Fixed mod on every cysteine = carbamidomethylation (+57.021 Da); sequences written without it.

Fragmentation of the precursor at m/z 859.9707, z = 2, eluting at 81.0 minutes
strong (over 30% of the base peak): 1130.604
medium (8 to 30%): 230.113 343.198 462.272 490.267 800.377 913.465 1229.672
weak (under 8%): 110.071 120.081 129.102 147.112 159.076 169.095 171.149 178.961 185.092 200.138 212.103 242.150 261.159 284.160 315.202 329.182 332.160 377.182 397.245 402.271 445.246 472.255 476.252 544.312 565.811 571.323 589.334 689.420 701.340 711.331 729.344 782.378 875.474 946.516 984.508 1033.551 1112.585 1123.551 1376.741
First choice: TGALFVPSAGESSLALAK
Certainty: 0.99
Modified residues: none; Backbone bonds with an ion: 11 of 17; Neutral mass: 1717.927 Da
What each peak is: 120.081 (Imm-F) | 129.102 (y1-H2O) | 147.112 (y1) | 159.076 (b2) | 185.092 (int(PS)) | 200.138 (y2-H2O) | 212.103 (b3-H2O) | 230.113 (b3) | 242.150 (int(GAL)) | 261.159 (int(LF)) | 284.160 (int(VPS)) | 315.202 (a4) | 343.198 (b4) | 402.271 (y4) | 462.272 (a5) | 472.255 (b5-H2O) | 490.267 (b5) | 565.811 (y12++) | 571.323 (b6-H2O) | 589.334 (b6) | 689.420 (y7) | 875.474 (y9) | 946.516 (y10) | 1033.551 (y11) | 1112.585 (y12-H2O) | 1130.604 (y12) | 1229.672 (y13) | 1376.741 (y14)

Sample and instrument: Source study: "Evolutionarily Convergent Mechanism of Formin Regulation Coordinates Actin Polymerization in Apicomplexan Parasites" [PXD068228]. Species of origin: Toxoplasma gondii ME49. The study asks how formin 1 (FRM1) in Toxoplasma gondii is positioned at the parasite apex and regulated during the switch from intracellular replication to motility. Proteins bound to beads, likely co-purifying with FRM1, were identified by mass spectrometry; this revealed a complex with a protein methyltransferase. Recorded for this sample: strain: ME49; extract: in-gel tryptic digest. The protein sample was treated with trypsin for digestion. Mass spectrometer used: Orbitrap Eclipse.